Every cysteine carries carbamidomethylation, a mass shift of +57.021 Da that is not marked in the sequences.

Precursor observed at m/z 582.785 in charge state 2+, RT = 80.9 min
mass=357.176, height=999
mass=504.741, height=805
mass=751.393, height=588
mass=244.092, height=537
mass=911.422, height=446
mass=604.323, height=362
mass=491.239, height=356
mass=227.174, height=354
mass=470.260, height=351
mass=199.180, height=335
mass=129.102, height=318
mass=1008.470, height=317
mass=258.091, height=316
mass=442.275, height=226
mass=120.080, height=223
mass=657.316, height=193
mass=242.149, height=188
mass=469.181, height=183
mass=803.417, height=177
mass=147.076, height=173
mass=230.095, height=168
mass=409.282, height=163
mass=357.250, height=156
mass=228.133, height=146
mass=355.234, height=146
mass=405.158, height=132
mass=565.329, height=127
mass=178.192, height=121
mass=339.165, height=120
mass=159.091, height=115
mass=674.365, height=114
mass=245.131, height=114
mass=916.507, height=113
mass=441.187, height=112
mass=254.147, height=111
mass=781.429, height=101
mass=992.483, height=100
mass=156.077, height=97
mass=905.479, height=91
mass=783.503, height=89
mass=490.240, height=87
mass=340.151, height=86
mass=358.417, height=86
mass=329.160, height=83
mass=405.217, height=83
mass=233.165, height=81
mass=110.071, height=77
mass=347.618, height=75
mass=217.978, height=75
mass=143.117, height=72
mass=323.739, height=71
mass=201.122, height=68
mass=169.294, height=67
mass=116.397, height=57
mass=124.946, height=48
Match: GVPCFLGGMAR (confidence 99%)
Mods: only the fixed ones | Elemental formula: C50H81N15O13S2 | Share of listed intensity explained: 35% | Bond coverage: 5 of 10 | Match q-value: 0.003 | Protein's organism: Homo sapiens | Observed mass: 1163.555 Da | Termini: one end was not made by the enzyme
Peak identities:
mass=357.176, height=999 <?>
mass=504.741, height=805 <y9 2+>
mass=751.393, height=588 <y7>
mass=244.092, height=537 <?>
mass=911.422, height=446 <y8>
mass=604.323, height=362 <y6>
mass=491.239, height=356 <y5>
mass=227.174, height=354 <?>
mass=470.260, height=351 <?>
mass=199.180, height=335 <?>
mass=129.102, height=318 <a2>
mass=1008.470, height=317 <y9>
mass=258.091, height=316 <?>
mass=442.275, height=226 <?>
mass=120.080, height=223 <immonium F>
mass=657.316, height=193 <?>
mass=242.149, height=188 <?>
mass=469.181, height=183 <?>
mass=803.417, height=177 <?>
mass=147.076, height=173 <?>
mass=230.095, height=168 <?>
mass=409.282, height=163 <?>
mass=357.250, height=156 <?>
mass=228.133, height=146 <internal LGG>
mass=355.234, height=146 <?>
mass=405.158, height=132 <internal PCF>
mass=565.329, height=127 <?>
mass=178.192, height=121 <?>
mass=339.165, height=120 <?>
mass=159.091, height=115 <?>
mass=674.365, height=114 <?>
mass=245.131, height=114 <?>
mass=916.507, height=113 <?>
mass=441.187, height=112 <?>
mass=254.147, height=111 <b3>
mass=781.429, height=101 <?>
mass=992.483, height=100 <?>
mass=156.077, height=97 <?>
mass=905.479, height=91 <?>
mass=783.503, height=89 <?>
mass=490.240, height=87 <?>
mass=340.151, height=86 <?>
mass=358.417, height=86 <?>
mass=329.160, height=83 <?>
mass=405.217, height=83 <?>
mass=233.165, height=81 <?>
mass=110.071, height=77 <?>
mass=347.618, height=75 <?>
mass=217.978, height=75 <?>
mass=143.117, height=72 <?>
mass=323.739, height=71 <?>
mass=201.122, height=68 <?>
mass=169.294, height=67 <?>
mass=116.397, height=57 <?>
mass=124.946, height=48 <?>

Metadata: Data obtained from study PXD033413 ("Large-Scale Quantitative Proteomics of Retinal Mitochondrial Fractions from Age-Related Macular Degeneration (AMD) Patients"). This one is from Homo sapiens. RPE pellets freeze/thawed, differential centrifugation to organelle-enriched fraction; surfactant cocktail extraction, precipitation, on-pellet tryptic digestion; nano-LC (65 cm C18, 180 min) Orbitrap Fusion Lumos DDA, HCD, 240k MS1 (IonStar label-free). Sample conditions: material: retinal pigment epithelium, organelle-enriched fraction; clinical group: early AMD (Minnesota Grading System stage 2). Protease used: trypsin. Data acquired on Orbitrap Fusion Lumos.